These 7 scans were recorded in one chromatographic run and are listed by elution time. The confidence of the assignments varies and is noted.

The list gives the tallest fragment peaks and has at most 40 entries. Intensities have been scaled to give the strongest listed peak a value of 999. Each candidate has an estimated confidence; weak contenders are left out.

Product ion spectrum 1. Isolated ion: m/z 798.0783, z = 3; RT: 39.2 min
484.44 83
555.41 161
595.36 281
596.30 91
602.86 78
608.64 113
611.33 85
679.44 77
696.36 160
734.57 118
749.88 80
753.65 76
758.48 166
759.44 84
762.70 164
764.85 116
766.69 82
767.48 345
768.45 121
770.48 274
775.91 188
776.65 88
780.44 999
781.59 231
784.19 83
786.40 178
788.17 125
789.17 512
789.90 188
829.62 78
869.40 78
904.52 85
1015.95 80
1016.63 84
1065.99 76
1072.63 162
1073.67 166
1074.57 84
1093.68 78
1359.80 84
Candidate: TGGTIHVVVNN[Deamidated]QVGFTATPHEGR, probability 35%; alternatively TGGTIHVVVN[Deamidated]NQVGFTATPHEGR, probability 20%; alternatively TGGTIHVVVNNQVGFTATPHEGR via the M+1 peak, probability 20%; alternatively TGGTIHVVVNNQ[Deamidated]VGFTATPHEGR, probability 10%
Peak assignments for the leading candidate:
484.44 83 n/a
555.41 161 n/a
595.36 281 y5
596.30 91 y5 13C
602.86 78 n/a
608.64 113 n/a
611.33 85 b12++
679.44 77 y6-NH3
696.36 160 y6
734.57 118 n/a
749.88 80 n/a
753.65 76 n/a
758.48 166 n/a
759.44 84 n/a
762.70 164 n/a
764.85 116 y14++ or y22+++
766.69 82 n/a
767.48 345 y7
768.45 121 y7 13C
770.48 274 n/a
775.91 188 n/a
776.65 88 n/a
780.44 999 n/a
781.59 231 n/a
784.19 83 n/a
786.40 178 n/a
788.17 125 n/a
789.17 512 n/a
789.90 188 n/a
829.62 78 n/a
869.40 78 n/a
904.52 85 y17-H2O++
1015.95 80 n/a
1016.63 84 b20++
1065.99 76 n/a
1072.63 162 y10
1073.67 166 n/a
1074.57 84 n/a
1093.68 78 b11
1359.80 84 b14-H2O

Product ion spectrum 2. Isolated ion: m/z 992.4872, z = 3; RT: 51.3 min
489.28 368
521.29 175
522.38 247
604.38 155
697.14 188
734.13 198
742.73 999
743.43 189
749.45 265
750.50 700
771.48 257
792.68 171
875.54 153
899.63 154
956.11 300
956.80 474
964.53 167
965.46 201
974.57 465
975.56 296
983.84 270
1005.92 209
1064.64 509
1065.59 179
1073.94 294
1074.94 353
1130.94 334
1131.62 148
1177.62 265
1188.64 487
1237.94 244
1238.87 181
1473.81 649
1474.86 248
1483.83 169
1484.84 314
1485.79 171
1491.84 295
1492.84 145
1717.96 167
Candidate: SSYYVDIHVIQSVPPSNVN[Deamidated]RDDTGSPK, probability 65%; alternatively SSYYVDIHVIQSVPPSN[Deamidated]VNRDDTGSPK, probability 20%
Peak assignments for the leading candidate:
489.28 368 y5
521.29 175 n/a
522.38 247 n/a
604.38 155 y6
697.14 188 b12++
734.13 198 y14-H2O++
742.73 999 y14++
743.43 189 n/a
749.45 265 n/a
750.50 700 n/a
771.48 257 n/a
792.68 171 y15++
875.54 153 y8
899.63 154 n/a
956.11 300 n/a
956.80 474 y18++
964.53 167 n/a
965.46 201 b8
974.57 465 n/a
975.56 296 n/a
983.84 270 n/a
1005.92 209 y19++
1064.64 509 b9
1065.59 179 b9 13C
1073.94 294 n/a
1074.94 353 y20++
1130.94 334 y21++
1131.62 148 n/a
1177.62 265 b10
1188.64 487 y22++
1237.94 244 y23++
1238.87 181 n/a
1473.81 649 b13-H2O
1474.86 248 b13-H2O 13C
1483.83 169 n/a
1484.84 314 y14
1485.79 171 y14 13C
1491.84 295 b13
1492.84 145 b13 13C
1717.96 167 n/a

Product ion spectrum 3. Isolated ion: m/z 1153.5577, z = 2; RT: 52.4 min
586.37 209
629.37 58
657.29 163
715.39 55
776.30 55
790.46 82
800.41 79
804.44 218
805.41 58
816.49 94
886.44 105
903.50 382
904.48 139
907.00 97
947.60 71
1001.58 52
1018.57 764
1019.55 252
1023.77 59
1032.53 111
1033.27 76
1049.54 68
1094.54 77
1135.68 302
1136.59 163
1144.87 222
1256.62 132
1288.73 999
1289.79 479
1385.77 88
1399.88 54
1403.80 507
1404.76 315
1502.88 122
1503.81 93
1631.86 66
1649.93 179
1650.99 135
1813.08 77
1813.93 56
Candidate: IENHYFVN[Deamidated]HGFMTEGQLIR, probability 98%
Order not fixed by the main ion series: I1-E2, N3-H4, H9-G10, G15-R19
Peak assignments:
586.37 209 y5
629.37 58 a5
657.29 163 b5
715.39 55 y6
776.30 55 a6
790.46 82 n/a
800.41 79 n/a
804.44 218 b6
805.41 58 b6 13C
816.49 94 y7
886.44 105 b7-NH3
903.50 382 b7
904.48 139 b7 13C
907.00 97 y15++
947.60 71 y8
1001.58 52 b8-NH3
1018.57 764 b8
1019.55 252 b8 13C
1023.77 59 y17-H2O++
1032.53 111 y17++
1033.27 76 n/a
1049.54 68 n/a
1094.54 77 y9
1135.68 302 n/a
1136.59 163 n/a
1144.87 222 p-H2O++
1256.62 132 n/a
1288.73 999 y11
1289.79 479 y11 13C
1385.77 88 y12-H2O
1399.88 54 n/a
1403.80 507 y12
1404.76 315 y12 13C
1502.88 122 y13
1503.81 93 y13 13C
1631.86 66 y14-H2O
1649.93 179 y14
1650.99 135 y14 13C
1813.08 77 y15
1813.93 56 y15 13C

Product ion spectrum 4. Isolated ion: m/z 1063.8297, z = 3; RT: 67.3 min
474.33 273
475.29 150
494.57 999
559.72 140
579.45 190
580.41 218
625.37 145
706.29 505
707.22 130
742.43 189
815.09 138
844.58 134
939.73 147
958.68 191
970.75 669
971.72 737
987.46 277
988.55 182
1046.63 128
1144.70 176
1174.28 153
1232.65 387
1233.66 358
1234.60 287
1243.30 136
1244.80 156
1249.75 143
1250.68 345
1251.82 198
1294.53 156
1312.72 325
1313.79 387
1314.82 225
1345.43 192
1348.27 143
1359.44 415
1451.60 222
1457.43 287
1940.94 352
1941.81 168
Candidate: SRRPVYLDMMPPCNGGCPAGENIQEWLR, probability 90%
Order not fixed by the main ion series: S1-D8, P11-C17, P18-A19, G20-E21, N22-Q24, L27-R28
Peak assignments:
474.33 273 y3
475.29 150 n/a
494.57 999 b8++
559.72 140 b9++
579.45 190 b5-NH3
580.41 218 n/a
625.37 145 b10++
706.29 505 n/a
707.22 130 n/a
742.43 189 b6-NH3
815.09 138 n/a
844.58 134 y6 or a7
939.73 147 b17++
958.68 191 y7
970.75 669 y18++
971.72 737 n/a
987.46 277 n/a
988.55 182 n/a
1046.63 128 n/a
1144.70 176 y9
1174.28 153 n/a
1232.65 387 b10-NH3
1233.66 358 b10-NH3 13C
1234.60 287 n/a
1243.30 136 n/a
1244.80 156 n/a
1249.75 143 b10
1250.68 345 n/a
1251.82 198 n/a
1294.53 156 b24++
1312.72 325 y11
1313.79 387 n/a
1314.82 225 n/a
1345.43 192 n/a
1348.27 143 n/a
1359.44 415 n/a
1451.60 222 b26++
1457.43 287 n/a
1940.94 352 y18
1941.81 168 y18 13C

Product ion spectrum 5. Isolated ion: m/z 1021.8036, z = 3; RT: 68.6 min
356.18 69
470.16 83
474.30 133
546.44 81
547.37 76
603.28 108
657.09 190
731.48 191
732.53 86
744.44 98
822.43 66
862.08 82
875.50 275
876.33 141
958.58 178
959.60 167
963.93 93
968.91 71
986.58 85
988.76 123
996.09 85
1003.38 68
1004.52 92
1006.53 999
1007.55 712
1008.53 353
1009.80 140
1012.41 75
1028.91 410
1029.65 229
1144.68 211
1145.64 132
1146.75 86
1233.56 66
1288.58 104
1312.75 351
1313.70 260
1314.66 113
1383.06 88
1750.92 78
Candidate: RPVYLDMMPPC[Carbamidomethyl]N[Deamidated]GGC[Carbamidomethyl]PAGENIQEWLR via the M+2 peak, probability 80%; alternatively RPVYLDMMPPC[Carbamidomethyl]NGGC[Carbamidomethyl]PAGEN[Deamidated]IQEWLR via the M+2 peak, probability 5%
Peak assignments for the leading candidate:
356.18 69 n/a
470.16 83 n/a
474.30 133 y3
546.44 81 n/a
547.37 76 n/a
603.28 108 y4
657.09 190 y11++
731.48 191 y5
732.53 86 y5 13C
744.44 98 b6
822.43 66 n/a
862.08 82 n/a
875.50 275 b7
876.33 141 b7 13C
958.58 178 y7
959.60 167 n/a
963.93 93 n/a
968.91 71 n/a
986.58 85 n/a
988.76 123 n/a
996.09 85 n/a
1003.38 68 n/a
1004.52 92 n/a
1006.53 999 b8
1007.55 712 b8 13C
1008.53 353 n/a
1009.80 140 n/a
1012.41 75 n/a
1028.91 410 y18++
1029.65 229 n/a
1144.68 211 y9
1145.64 132 y9 13C
1146.75 86 n/a
1233.56 66 n/a
1288.58 104 n/a
1312.75 351 y11
1313.70 260 y11 13C
1314.66 113 n/a
1383.06 88 n/a
1750.92 78 n/a

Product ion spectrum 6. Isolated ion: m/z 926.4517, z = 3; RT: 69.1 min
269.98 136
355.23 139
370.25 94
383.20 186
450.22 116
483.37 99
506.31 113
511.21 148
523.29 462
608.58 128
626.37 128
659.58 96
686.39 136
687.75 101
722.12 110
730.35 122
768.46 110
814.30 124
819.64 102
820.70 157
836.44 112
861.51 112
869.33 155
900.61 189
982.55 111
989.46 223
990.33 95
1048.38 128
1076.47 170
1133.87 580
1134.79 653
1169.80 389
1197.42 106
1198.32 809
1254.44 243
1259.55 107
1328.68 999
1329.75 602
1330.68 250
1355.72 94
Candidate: LGVIGAN[Deamidated]GMIEADIYGNVN[Deamidated]STHVMGSR, probability 85%; alternatively LGVIGAN[Deamidated]GMIEADIYGN[Deamidated]VNSTHVMGSR, probability 10%
Order not fixed by the main ion series: L1-V3, I10-E11, A12-D13, G16-V18, N19-T21, H22-V23, M24-R27
Peak assignments for the leading candidate:
269.98 136 b3
355.23 139 a4
370.25 94 n/a
383.20 186 b4
450.22 116 y4
483.37 99 a6
506.31 113 n/a
511.21 148 b6
523.29 462 n/a
608.58 128 n/a
626.37 128 b7
659.58 96 n/a
686.39 136 y6
687.75 101 n/a
722.12 110 n/a
730.35 122 n/a
768.46 110 y14++
814.30 124 b9
819.64 102 n/a
820.70 157 n/a
836.44 112 b17-H2O++
861.51 112 y16++
869.33 155 n/a
900.61 189 n/a
982.55 111 y18++
989.46 223 y9
990.33 95 y9 13C
1048.38 128 y19++
1076.47 170 y20++
1133.87 580 y21++
1134.79 653 n/a
1169.80 389 y22++
1197.42 106 n/a
1198.32 809 y23++
1254.44 243 y24++
1259.55 107 y12
1328.68 999 n/a
1329.75 602 n/a
1330.68 250 n/a
1355.72 94 b14

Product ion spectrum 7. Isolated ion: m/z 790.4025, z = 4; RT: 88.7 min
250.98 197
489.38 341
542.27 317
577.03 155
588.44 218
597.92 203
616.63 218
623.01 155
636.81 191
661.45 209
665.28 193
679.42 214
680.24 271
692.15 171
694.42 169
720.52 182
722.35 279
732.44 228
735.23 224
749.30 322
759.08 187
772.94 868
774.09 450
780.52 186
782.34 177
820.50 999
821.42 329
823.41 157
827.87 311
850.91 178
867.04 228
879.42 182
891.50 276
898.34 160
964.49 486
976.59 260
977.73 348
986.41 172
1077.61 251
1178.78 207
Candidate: GIKENHPDVQIN[Deamidated]LHC[Carbamidomethyl]HSTTGVTMVTLQK, probability 35%; alternatively GIKENHPDVQINLHC[Carbamidomethyl]HSTTGVTMVTLQK via the M+1 peak, probability 25%; alternatively GIKENHPDVQINLHC[Carbamidomethyl]HSTTGVTMVTLQ[Deamidated]K, probability 5%
Peak assignments for the leading candidate:
250.98 197 n/a
489.38 341 y4
542.27 317 b5
577.03 155 n/a
588.44 218 y5
597.92 203 n/a
616.63 218 b11++
623.01 155 n/a
636.81 191 n/a
661.45 209 b6-H2O
665.28 193 n/a
679.42 214 b6
680.24 271 n/a
692.15 171 n/a
694.42 169 n/a
720.52 182 n/a
722.35 279 n/a
732.44 228 n/a
735.23 224 n/a
749.30 322 n/a
759.08 187 n/a
772.94 868 y14-H2O++
774.09 450 n/a
780.52 186 b21+++
782.34 177 y14++
820.50 999 y7
821.42 329 y7 13C
823.41 157 n/a
827.87 311 y22+++
850.91 178 y15++
867.04 228 n/a
879.42 182 b15++
891.50 276 b8
898.34 160 n/a
964.49 486 y17++
976.59 260 y9
977.73 348 n/a
986.41 172 n/a
1077.61 251 y10
1178.78 207 y11

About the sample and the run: The origin of the sample is Cutibacterium granulosum DSM 20700. Proteins were subjected to digestion with trypsin. Instrument = Orbitrap Fusion Lumos; fragmentation = CID. Fragments were measured at unit resolution, so match them within 0.5 m/z.